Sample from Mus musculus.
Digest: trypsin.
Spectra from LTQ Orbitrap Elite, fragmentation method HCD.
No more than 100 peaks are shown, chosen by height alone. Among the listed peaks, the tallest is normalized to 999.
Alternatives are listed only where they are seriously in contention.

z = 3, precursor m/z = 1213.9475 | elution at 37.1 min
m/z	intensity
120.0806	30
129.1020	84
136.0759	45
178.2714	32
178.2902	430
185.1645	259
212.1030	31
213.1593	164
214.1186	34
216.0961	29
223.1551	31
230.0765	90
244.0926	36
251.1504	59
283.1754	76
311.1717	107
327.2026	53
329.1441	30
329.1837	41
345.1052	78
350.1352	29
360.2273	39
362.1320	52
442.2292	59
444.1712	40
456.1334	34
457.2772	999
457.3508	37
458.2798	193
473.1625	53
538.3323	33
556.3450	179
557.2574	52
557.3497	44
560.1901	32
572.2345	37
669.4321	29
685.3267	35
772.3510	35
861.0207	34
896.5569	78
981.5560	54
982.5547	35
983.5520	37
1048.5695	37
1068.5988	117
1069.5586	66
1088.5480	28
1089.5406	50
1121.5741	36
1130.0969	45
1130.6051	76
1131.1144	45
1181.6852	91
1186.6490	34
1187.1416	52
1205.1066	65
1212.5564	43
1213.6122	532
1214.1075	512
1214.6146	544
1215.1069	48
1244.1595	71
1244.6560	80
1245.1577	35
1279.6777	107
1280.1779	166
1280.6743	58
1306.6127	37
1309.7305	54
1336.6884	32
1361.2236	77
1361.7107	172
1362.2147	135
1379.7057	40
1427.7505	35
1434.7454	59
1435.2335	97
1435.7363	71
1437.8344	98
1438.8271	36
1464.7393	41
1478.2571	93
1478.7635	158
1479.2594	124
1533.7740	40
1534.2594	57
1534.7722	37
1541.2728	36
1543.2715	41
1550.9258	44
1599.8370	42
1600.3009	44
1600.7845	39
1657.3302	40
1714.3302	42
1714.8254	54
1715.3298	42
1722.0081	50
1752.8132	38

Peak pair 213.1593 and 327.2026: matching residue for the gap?
Spacing 114.0433 -> asparagine (N), residue mass 114.0429.

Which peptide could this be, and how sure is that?
IVNDDQSFYADIYMEDGLIKQIGDNLIVPGGVK, 0.99

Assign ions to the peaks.
y5 457.2772 | a2 185.1645 | y5 13C 458.2798 | y6 556.3450 | y24++ 13C 1280.1779 | b2 213.1593 | y27++ 13C 1478.7635 | y27++ 13C2 1479.2594 | y11 1068.5988 | y24++ 1279.6777 | int(VPGG) 311.1717 | y14 1437.8344 | y27++ 1478.2571 | y12 1181.6852 | int(ND) 230.0765 | y1-H2O 129.1020 | y23++ 13C 1244.6560 | int(NDD) 345.1052 | y9 896.5569 | y25++ 1361.2236 | y21++ 13C 1130.6051 | y23++ 1244.1595 | y26++ 1434.7454 | b4 442.2292 | y24++ 13C2 1280.6743 | y13 1309.7305 | y31++ 13C 1714.8254 | int(NDDQ) 473.1625 | b3 327.2026 | b5 557.2574 | y22++ 13C 1187.1416 | y21++ 13C2 1131.1144 | immonium Y 136.0759 | y21++ 1130.0969 | y15 1550.9258 | y6 13C 557.3497 | y31++ 13C2 1715.3298 | y31++ 1714.3302 | int(VNDD) 444.1712 | y28-NH3++ 1533.7740 | y30++ 1657.3302 | y4 360.2273 | b23-NH3++ 1306.6127 | y20++ 1048.5695 | y14 13C 1438.8271 | int(DQ) 244.0926 | y21-NH3++ 1121.5741 | y23++ 13C2 1245.1577 | b7 772.3510 | b6 685.3267 | y22++ 1186.6490 | int(VN) 214.1186 | y17++ 861.0207 | int(PGG) 212.1030 | int(VND) 329.1441 | immonium F 120.0806 | y7 669.4321 | int(QS) 216.0961 | int(YAD) 350.1352

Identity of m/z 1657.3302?
At m/z 1657.3302 the ion is y30++, which denotes the last 30 residues (DDQSFYADIYMEDGLIKQIGDNLIVPGGVK), charge 2+.

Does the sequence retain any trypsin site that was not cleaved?
1, located after K20.

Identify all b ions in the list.
b2, b3, b4, b5, b6 and b7.

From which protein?
Dihydropyrimidinase-related protein 3 (Dpysl3, Q62188), residues 24 to 56.